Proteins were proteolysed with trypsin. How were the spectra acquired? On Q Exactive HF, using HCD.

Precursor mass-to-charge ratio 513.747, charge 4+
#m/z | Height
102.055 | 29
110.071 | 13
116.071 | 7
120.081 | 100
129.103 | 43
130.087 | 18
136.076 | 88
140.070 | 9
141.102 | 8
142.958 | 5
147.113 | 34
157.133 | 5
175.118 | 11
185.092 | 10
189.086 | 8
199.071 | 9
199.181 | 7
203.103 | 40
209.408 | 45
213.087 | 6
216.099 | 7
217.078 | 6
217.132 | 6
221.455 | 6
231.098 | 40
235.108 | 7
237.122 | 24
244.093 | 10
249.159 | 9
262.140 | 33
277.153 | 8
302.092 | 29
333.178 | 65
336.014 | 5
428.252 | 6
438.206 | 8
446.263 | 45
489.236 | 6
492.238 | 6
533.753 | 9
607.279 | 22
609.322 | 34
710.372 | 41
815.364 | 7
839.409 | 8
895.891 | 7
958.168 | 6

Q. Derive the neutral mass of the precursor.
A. Using (m/z − 1.00728) × 4, the mass is 2050.959 Da.

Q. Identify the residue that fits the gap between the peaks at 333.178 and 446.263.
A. They sit 113.085 apart, and that matches leucine or isoleucine (L/I) (residue mass 113.084).

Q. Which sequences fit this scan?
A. TEFGHKDPPGFETYLADK
How sure: very strong

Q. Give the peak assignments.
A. y1 147.113 | y2 262.140 | y3 333.178 | y4 446.263 | y5 609.322 | y6 710.372 | y7 839.409 | b2 231.098 | b7 815.364 | b10(2+) 533.753 | b11(2+) 607.279 | y1-H2O 129.103 | y1-NH3 130.087 | y4-H2O 428.252 | b2-H2O 213.087 | a2 203.103 | int YL-CO 249.159 | int YL 277.153 | int GHKD 438.206 | E immonium 102.055 | H immonium 110.071 | F immonium 120.081 | Y immonium 136.076